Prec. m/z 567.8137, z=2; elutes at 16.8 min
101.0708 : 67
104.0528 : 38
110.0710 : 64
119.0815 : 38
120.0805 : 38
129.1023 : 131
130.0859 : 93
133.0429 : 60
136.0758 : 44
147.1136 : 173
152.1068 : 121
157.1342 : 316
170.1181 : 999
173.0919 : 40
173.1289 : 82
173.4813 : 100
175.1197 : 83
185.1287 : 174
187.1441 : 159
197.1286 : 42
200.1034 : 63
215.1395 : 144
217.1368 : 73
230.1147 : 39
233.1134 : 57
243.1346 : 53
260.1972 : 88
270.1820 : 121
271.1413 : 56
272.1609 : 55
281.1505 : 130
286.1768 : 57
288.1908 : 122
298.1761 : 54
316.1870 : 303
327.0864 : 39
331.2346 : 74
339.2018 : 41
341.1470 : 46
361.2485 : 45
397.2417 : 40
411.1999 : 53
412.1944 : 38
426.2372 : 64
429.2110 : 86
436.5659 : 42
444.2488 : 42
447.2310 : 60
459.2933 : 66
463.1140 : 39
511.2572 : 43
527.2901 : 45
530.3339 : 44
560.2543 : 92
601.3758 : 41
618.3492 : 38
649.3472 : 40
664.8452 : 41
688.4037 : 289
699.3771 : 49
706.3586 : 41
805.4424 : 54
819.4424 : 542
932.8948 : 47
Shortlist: {"TK(hib)MSAAQALK": 0.90}
Modified residues: hydroxyisobutyrylation on K2; Precursor error: +1.2 ppm; Intensity explained: 37%; Source protein: Plectin (Plec, Q9QXS1); Organism: Mus musculus; Order not shown by the fragments: T1-K2
Fragment annotation: y8 (819.4424), b2 (316.1870), y7 (688.4037), y1 (147.1136), y1-H2O (129.1023), a2 (288.1908), y1-NH3 (130.0859), y2 (260.1972), b3-H2O (429.2110), y3 (331.2346), imm. Q (101.0708), y4 (459.2933), b3 (447.2310), int(AAQ) (271.1413), b2-H2O (298.1761), y5 (530.3339), y6 (601.3758), int(SAA) (230.1147), imm. M (104.0528)

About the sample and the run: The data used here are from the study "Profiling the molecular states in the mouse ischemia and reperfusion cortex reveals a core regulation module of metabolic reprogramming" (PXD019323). The sample under study is from Mus musculus. The peptides come from proteins digested with trypsin. The spectra come from Q Exactive Plus, and fragmentation was by HCD.